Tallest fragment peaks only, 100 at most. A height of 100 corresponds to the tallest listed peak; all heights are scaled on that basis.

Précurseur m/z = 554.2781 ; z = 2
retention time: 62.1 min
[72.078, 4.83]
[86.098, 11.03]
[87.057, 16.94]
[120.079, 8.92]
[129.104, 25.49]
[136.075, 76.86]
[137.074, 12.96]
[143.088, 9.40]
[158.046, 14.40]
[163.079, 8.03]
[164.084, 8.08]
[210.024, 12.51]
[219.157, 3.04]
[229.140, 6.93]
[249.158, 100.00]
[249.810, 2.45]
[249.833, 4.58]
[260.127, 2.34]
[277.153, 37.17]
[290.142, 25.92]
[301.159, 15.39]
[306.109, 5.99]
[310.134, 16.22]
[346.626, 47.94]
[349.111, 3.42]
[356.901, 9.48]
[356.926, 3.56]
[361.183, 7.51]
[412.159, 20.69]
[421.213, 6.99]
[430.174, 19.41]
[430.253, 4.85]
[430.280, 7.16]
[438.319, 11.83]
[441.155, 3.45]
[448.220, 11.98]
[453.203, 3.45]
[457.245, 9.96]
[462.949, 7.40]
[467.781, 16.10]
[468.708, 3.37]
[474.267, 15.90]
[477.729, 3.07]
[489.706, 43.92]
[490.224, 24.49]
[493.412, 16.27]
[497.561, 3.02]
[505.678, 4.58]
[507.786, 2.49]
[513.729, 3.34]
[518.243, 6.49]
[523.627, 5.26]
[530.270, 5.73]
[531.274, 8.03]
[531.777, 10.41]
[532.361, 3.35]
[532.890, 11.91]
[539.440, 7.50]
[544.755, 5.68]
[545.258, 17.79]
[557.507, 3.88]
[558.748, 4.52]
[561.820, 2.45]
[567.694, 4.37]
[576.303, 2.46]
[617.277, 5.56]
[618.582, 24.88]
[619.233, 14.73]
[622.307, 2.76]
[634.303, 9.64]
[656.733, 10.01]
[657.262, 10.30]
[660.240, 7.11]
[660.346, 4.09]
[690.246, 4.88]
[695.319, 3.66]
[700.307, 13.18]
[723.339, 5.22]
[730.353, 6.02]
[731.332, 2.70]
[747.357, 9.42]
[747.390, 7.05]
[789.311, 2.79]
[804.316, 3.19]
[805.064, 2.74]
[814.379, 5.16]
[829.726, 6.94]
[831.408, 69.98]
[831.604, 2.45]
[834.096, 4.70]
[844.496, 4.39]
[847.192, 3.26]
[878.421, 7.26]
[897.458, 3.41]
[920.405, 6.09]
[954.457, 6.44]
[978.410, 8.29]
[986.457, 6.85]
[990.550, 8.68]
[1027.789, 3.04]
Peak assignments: y2 +DR at 290.142; y3 +A at 361.183; y4 +L at 474.267; y5 +W at 660.346; y7 +GN at 831.408; b2 +YI at 277.153; b4 +GN at 448.220; b5 +W at 634.303; b6 +L at 747.390; y4-NH3 at 457.245; y7-NH3 at 814.379; b5-NH3 at 617.277; b6-NH3 at 730.353; a2 at 249.158; imm(L/I) at 86.098; imm(Y) at 136.075
Call: YIGNWLADR - 0.90
Molecular formula: C51H74N14O14
Source protein: Aldo/keto reductase (HFX_1006, I3R3B4)
Position in protein: 71-79
Measured neutral mass: 1106.542 Da
Order not shown by the fragments: Y1-I2, G3-N4, D8-R9

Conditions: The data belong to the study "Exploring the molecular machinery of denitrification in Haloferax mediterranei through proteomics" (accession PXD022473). Sample from Haloferax mediterranei ATCC 33500. The sample: strain: R-4 (ATCC 33500); material: membrane fraction (detergent micelles); genotype: wild type; treatment: anaerobic with 50 mM nitrate (denitrifying); time: 6 days anaerobic incubation; medium: 20% salt water with 0.5% yeast extract; extract: Triton X-100 solubilised membrane proteins; method: reversed-phase peptide LC, positive ESI QTOF, Auto MS/MS. Protease for the digest: trypsin. Peptides were fragmented with CID.